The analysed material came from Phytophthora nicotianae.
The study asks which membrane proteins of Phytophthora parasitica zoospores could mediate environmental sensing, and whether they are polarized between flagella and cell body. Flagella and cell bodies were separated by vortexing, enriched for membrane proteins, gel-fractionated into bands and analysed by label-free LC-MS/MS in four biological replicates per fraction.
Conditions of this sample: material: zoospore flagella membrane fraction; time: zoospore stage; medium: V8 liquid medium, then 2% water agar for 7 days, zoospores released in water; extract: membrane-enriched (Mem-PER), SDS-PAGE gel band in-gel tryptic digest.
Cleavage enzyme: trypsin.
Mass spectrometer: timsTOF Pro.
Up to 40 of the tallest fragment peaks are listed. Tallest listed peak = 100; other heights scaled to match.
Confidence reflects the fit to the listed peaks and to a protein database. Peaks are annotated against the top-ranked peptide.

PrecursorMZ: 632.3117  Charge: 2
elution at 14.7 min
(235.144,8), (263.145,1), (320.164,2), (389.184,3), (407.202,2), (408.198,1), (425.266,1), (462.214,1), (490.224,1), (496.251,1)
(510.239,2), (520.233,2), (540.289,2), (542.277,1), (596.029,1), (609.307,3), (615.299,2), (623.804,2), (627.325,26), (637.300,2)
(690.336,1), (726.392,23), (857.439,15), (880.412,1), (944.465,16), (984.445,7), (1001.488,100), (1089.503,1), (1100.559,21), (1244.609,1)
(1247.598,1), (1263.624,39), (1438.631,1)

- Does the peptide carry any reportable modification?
  Negative.

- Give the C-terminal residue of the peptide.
  R, arginine.

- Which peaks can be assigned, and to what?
  y3 (425.266), y4 (540.289), y5 (627.325), y6 (726.392), y7 (857.439), y8 (944.465), y9 (1001.488), y10 (1100.559), b3 (320.164), b6 (637.300), b10 (1089.503), y5-H2O (609.307), y9-NH3 (984.445), y10-NH3^2 (542.277), b4-H2O (389.184), a2 (235.144), p-NH3^2 (623.804), p (1263.624)

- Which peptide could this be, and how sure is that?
  YVGSMVSDIHR (high, 99%)

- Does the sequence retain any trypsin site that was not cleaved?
  None.

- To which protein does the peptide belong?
  Fructose-1,6-bisphosphatase, cytosolic (AM587_10008768, A0A0W8DV53), residues 390 to 400 (shared; other genes: 3).

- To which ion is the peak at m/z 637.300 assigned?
  The peak at m/z 637.300 is the ion b6, which here means the first 6 residues (YVGSMV), charge 1+.